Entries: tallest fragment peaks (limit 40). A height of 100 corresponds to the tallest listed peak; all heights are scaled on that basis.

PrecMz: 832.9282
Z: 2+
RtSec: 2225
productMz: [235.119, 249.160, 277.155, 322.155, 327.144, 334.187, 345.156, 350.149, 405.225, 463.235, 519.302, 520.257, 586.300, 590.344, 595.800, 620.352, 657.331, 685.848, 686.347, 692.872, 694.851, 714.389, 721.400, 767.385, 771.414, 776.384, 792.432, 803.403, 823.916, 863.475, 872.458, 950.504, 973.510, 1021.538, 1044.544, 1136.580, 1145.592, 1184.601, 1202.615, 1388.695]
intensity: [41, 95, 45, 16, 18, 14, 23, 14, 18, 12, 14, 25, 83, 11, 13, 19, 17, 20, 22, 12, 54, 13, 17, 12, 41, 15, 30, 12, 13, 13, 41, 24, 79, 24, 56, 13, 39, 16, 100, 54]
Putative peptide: IYWGTATTGKPHVAY
ID confidence: 0.99
Other possibilities: n/a
Modified residues: none
Formula: C79H113N19O21
Monoisotopic mass: 1663.8358 Da
Precursor error: +3.6 ppm
Protein's organism: Homo sapiens
Measured neutral mass: 1663.842 Da
Order not fixed by the main ion series: P11-H12, V13-Y15
Annotated peaks:
y5: 586.300
y6: 714.389
y7: 771.414
y8: 872.458
y9: 973.510
y10: 1044.544
y11: 1145.592
y12: 1202.615
y13: 1388.695
y13^2: 694.851
y14^2: 776.384
b2: 277.155
b3: 463.235
b4: 520.257
b12^2: 657.331
y12-H2O: 1184.601
y13-H2O^2: 685.848
y13-NH3^2: 686.347
y14-H2O^2: 767.385
a2: 249.160
prec-H2O^2: 823.916
internal-PH: 235.119
internal-YW-CO: 322.155
internal-WGT-H2O: 327.144
internal-PHV: 334.187
internal-WGT: 345.156
internal-YW: 350.149
internal-PHVA: 405.225

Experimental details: Taxonomy: Homo sapiens. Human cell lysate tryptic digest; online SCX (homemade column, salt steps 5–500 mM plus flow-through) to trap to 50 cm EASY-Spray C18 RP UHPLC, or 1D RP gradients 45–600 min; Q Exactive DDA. The sample: run type: fraction series; material: cell lysate tryptic digest; method: 2D SCX-RP UHPLC-MS/MS, short gradients; fraction: SCX 100 mM salt step. Fragmentation technique: HCD.